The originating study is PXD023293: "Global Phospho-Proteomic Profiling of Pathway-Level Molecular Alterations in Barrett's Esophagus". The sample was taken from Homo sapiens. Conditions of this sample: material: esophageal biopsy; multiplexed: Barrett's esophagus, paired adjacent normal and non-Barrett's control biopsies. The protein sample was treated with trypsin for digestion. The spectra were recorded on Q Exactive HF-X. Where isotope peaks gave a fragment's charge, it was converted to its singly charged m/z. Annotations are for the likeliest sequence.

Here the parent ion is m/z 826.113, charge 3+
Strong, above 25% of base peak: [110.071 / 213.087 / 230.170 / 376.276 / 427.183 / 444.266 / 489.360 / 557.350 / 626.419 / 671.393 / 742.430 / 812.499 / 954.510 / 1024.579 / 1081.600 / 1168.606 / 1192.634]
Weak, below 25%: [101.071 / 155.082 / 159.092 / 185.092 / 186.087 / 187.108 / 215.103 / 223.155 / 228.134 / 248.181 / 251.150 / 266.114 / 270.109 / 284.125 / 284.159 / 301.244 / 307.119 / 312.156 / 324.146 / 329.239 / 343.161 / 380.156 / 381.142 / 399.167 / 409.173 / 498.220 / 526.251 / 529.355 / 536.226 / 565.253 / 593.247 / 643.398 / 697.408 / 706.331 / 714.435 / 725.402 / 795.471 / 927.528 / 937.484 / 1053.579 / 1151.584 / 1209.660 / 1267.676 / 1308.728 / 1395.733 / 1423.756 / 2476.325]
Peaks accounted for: 376.276 = y1 | 489.360 = y2 | 626.419 = y3 | 812.499 = y4 | 927.528 = y5 | 1024.579 = y6 | 1081.600 = y7 | 1209.660 = y8 | 1308.728 = y9 | 1423.756 = y10 | 329.239 = b1 | 444.266 = b2 | 557.350 = b3 | 671.393 = b4 | 742.430 = b5 | 954.510 = b7 | 1053.579 = b8 | 1168.606 = b9 | 1267.676 = b10 | 1395.733 = b11 | 795.471 = y4-NH3 | 1192.634 = y8-NH3 | 725.402 = b5-NH3 | 937.484 = b7-NH3 | 1151.584 = b9-NH3 | 301.244 = a1 | 529.355 = a3 | 643.398 = a4 | 714.435 = a5 | 2476.325 = p | 155.082 = internal GP | 185.092 = internal PD-CO | 186.087 = internal NA | 187.108 = internal DV-CO | 213.087 = internal PD | 215.103 = internal DV | 223.155 = internal HL-CO | 228.134 = internal IN | 251.150 = internal HL | 270.109 = internal GPD | 284.125 = internal APD | 312.156 = internal PDV | 324.146 = internal WH | 343.161 = internal DIN | 399.167 = internal PDW | 427.183 = internal PDVD | 526.251 = internal PDVDV | 536.226 = internal PDWH | 101.071 = imm. Q | 110.071 = imm. H | 159.092 = imm. W | 230.170 = cleaved tag
Assignment: [TMT6plex]-VDINAPDVDVQGPDWHLK[TMT6plex], 0.99
Modifications: a TMT 6/10/11-plex tag on the N-terminus and a TMT 6/10/11-plex tag on K18
Formula: C106[13C]8H176N26[15N]2O33
Calculated mass: 2475.3164 Da
Explained intensity: 95%
Species: Homo sapiens
Observed mass: 2475.317 Da